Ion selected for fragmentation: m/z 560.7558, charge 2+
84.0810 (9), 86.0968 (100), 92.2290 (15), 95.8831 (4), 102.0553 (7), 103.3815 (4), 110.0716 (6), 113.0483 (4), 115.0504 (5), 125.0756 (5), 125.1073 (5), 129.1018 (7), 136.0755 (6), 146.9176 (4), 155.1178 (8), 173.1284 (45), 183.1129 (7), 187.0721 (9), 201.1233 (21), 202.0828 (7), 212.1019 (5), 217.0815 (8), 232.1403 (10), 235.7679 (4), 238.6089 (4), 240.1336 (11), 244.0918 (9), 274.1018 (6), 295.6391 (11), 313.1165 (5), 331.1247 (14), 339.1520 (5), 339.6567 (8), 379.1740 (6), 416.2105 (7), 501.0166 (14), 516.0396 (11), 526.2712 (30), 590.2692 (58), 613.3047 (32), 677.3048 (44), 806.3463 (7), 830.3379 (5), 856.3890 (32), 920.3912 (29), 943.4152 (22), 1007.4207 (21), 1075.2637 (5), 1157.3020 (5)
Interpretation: LSGGESPNM(ox)GR (confident, 99%)
Theoretical neutral mass: 1119.4979 Da; Backbone bonds with an ion: 7 of 10; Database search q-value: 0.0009; Protein match: Tequila, isoform G (teq, Q9VSU2); Location: 2231-2241; Observed mass: 1119.497 Da
Interpreted peaks:
86.0968  imm L/I
102.0553  imm E
115.0504  internal GG
173.1284  a2
183.1129  b2-H2O
187.0721  internal GE
201.1233  b2
202.0828  internal SGG
212.1019  internal PN
217.0815  internal ES
232.1403  y2
240.1336  b3-H2O
244.0918  internal GGE
274.1018  internal GES
295.6391  y5++
331.1247  internal SGGE
339.1520  y6++
379.1740  y3
526.2712  y5-CH4SO
590.2692  y5
613.3047  y6-CH4SO
677.3048  y6
806.3463  y7
856.3890  y9-CH4SO
920.3912  y9
1007.4207  y10

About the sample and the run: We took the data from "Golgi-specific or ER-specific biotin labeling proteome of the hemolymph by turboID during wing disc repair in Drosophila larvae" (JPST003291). The sample was obtained from Drosophila melanogaster. Sample details: material: larval hemolymph; genotype: fat body Mgat2-V5-TurboID (Golgi-targeted); treatment: wing disc ablation. The proteins had been digested by trypsin. Run on Q Exactive, fragmented with HCD.